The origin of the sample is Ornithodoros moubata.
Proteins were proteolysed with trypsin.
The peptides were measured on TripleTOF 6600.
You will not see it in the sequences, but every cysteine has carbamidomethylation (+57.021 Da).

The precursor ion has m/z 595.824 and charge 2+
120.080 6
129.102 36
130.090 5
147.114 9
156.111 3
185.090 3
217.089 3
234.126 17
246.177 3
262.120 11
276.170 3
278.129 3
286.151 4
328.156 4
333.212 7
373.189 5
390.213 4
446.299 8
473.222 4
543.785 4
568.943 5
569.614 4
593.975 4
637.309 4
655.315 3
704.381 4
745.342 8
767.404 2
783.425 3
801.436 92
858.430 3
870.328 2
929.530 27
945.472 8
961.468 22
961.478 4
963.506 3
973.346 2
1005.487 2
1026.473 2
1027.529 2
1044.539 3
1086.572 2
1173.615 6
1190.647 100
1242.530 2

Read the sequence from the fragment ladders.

The precursor ion (m/z 595.824, charge 2+) has a neutral mass of 1189.633 Da.

y-ion series, C-terminus onward, starting at 19.018 (water plus a proton):
y1 147.114: +128.096 = K
y2 246.177: +99.063 = V
y3 333.212: +87.035 = S
y4 446.299: +113.087 = L/I
y6 704.381: +258.082 = maybe E + E
y7 801.436: +97.055 = P
y8 929.530: +128.094 = K
What remains between the final y ion and the whole peptide (MH+)? 261.11 = a gap, perhaps F + N

b ions read from the N-terminal end; the starting point is a proton (1.007):
b2 262.120: +261.113 = a gap, perhaps F + N
b3 390.213: +128.093 = K
b(n) 745.342: +355.129 = an unassigned stretch
b(n) 858.430: +113.088 = L/I
b(n) 945.472: +87.042 = S
b(n) 1044.539: +99.067 = V
MH+ minus water minus the last b ion: 128.09 = K

Sequence with mass gaps: [gap 261.113]KP[gap 258.082]LSVK. L = Leu or Ile.

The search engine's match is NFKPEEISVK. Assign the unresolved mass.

NF weighs 261.111, for the gap of 261.113.
EE weighs 258.085, for the gap of 258.082.
Peptide mass: 1189.634 Da (calculated).

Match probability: 99%
Peak assignments: 147.114 is y1; 246.177 is y2; 333.212 is y3; 446.299 is y4; 704.381 is y6; 801.436 is y7; 929.530 is y8; 262.120 is b2; 390.213 is b3; 745.342 is b6; 858.430 is b7; 945.472 is b8; 1044.539 is b9; 129.102 is y1-H2O; 783.425 is y7-H2O; 373.189 is b3-NH3; 1027.529 is b9-NH3; 234.126 is a2; 1190.647 is precursor; 276.170 is internal-FK; 120.080 is imm(F)